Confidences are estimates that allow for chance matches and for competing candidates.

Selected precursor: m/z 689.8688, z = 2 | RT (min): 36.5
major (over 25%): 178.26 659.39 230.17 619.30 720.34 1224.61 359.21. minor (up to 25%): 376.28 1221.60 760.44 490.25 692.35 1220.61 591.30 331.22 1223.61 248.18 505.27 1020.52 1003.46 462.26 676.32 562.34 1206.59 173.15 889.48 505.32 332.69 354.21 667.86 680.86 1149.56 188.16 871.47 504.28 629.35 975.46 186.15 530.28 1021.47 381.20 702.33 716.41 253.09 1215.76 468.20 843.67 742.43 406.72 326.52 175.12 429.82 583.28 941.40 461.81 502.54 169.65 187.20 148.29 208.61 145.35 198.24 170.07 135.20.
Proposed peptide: [+229.1629]-EMETPGEK[+229.1629] - 99%
Molecular formula: C53[13C]8H101N11[15N]2O20S | Theoretical neutral mass: 1377.7216 Da | Precursor error: +1.1 ppm | Cleavages seen: 7 of 7 | Measured neutral mass: 1377.723 Da | Residues whose order the peaks leave open: none
Fragment matches: 376.28 (y1 +K[+229.1629]), 505.32 (y2 +E), 562.34 (y3 +G), 659.39 (y4 +P), 760.44 (y5 +T), 889.48 (y6 +E), 1020.52 (y7 +M), 359.21 (b1 +[+229.1629]-E), 490.25 (b2 +M), 619.30 (b3 +E), 720.34 (b4 +T), 1003.46 (b7 +PGE), 742.43 (y5-H2O), 871.47 (y6-H2O), 702.33 (b4-H2O), 331.22 (a1), 462.26 (a2), 591.30 (a3), 692.35 (a4), 975.46 (a7), 680.86 (prec-H2O++), 230.17 (intact tag)

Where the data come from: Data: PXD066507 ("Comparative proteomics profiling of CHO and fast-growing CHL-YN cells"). organism=Cricetulus griseus. Recorded for this sample: tmt channels: CHO-K1-IgG cells, CHL-YN-IgG cells, lung tissue (triplicates); fraction: 23. The protease here was trypsin. Instrument and fragmentation method: Orbitrap Fusion Lumos, HCD.